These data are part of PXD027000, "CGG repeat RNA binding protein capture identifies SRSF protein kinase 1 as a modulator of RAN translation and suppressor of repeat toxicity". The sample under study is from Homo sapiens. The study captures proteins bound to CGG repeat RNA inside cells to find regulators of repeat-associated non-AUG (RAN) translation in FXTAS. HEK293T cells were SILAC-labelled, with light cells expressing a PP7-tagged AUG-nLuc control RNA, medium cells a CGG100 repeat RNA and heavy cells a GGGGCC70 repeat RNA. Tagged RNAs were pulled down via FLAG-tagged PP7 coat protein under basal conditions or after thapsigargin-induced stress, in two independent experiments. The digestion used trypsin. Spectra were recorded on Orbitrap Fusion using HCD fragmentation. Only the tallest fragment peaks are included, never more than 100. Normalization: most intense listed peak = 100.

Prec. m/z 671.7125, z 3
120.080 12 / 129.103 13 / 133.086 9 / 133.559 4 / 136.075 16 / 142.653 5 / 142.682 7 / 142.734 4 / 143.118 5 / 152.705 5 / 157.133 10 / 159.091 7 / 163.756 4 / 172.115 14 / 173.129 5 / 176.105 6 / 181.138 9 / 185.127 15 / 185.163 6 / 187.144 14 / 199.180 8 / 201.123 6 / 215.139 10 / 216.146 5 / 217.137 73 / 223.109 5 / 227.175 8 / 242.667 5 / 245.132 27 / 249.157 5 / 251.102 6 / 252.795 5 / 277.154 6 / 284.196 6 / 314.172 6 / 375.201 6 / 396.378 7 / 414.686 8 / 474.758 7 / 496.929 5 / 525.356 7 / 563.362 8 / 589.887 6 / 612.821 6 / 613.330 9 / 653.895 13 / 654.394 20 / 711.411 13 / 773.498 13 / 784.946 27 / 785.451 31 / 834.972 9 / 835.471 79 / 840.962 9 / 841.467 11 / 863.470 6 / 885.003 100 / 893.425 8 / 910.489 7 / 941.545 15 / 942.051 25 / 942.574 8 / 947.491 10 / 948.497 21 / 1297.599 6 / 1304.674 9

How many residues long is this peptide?
The peptide is 17 residues long.

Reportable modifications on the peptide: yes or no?
Yes, record a heavy SILAC label on R10 and a heavy SILAC label on R17.

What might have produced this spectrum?
MLVTFDEELR(+6)PLPVSVR(+6)
Confidence: 99%

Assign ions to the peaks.
120.080: imm(F), 173.129: int. VT-CO, 181.138: y1, 201.123: int. VT, 217.137: a2, 245.132: b2, 563.362: y5, 653.895: y11 2+, 654.394: y11 2+ M+1, 711.411: y12 2+, 773.498: y7, 784.946: y13 2+, 785.451: y13 2+ M+1, 835.471: y14 2+, 885.003: y15 2+, 941.545: y16 2+, 942.051: y16 2+ M+1

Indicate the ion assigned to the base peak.
Ion y15 2+ is the peak at m/z 885.003: the last 15 residues (VTFDEELRPLPVSVR), charge 2+.